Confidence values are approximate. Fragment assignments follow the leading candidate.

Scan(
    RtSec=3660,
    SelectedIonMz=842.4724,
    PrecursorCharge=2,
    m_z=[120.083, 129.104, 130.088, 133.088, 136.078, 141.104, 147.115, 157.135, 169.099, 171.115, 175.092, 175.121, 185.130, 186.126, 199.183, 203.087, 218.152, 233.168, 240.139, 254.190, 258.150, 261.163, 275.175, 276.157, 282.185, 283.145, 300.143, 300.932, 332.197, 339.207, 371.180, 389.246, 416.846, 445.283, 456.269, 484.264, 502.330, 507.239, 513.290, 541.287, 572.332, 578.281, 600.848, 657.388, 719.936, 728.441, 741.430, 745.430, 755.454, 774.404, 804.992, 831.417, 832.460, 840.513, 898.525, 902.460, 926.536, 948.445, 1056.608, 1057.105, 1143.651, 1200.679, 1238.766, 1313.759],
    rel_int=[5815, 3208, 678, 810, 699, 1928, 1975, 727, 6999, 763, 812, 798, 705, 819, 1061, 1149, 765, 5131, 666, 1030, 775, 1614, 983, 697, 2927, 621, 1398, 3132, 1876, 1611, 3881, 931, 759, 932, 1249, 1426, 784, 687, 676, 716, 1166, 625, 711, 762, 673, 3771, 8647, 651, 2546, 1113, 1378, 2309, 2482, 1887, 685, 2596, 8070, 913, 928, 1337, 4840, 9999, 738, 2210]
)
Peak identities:
ion	m/z
y(1) +K	147.115
y(2) +E	276.157
y(3) +L	389.246
y(4) +I	502.330
y(6) +GW	745.430
y(7) +S	832.460
y(10) +PTL	1143.651
y(10)^2	572.332
y(11) +G	1200.679
y(11)^2	600.848
y(12) +I	1313.759
y(12)^2	657.388
y(14)^2 +PA	741.430
b(2) +MA	203.087
b(3) +P	300.143
b(4) +A	371.180
b(5) +I	484.264
b(6) +G	541.287
y(1)-18	129.104
y(1)-17	130.088
y(2)-18	258.150
a(2)	175.092
a(5)	456.269
a(6)	513.290
internal-APA	240.139
internal-PAI	282.185
internal-PAIG	339.207
First choice: MAPAIGPTLSGWILEK
Confidence in the match: 0.99
Mods: none; Calculated monoisotopic mass: 1682.9066 Da; Error: +14.1 ppm; Bond coverage: 11 of 15; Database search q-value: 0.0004; Precursor neutral mass: 1682.930 Da; Stretches of unproven order: M1-A2, P7-L9, G11-W12

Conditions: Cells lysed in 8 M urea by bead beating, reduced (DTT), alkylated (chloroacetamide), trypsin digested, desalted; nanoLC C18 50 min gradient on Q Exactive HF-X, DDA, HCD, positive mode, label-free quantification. Sample conditions: material: bacterial cells; medium: meat simulation medium; time: exponential growth phase. Enzymatic digestion was performed using trypsin. Spectra from Q Exactive HF-X, fragmentation method HCD.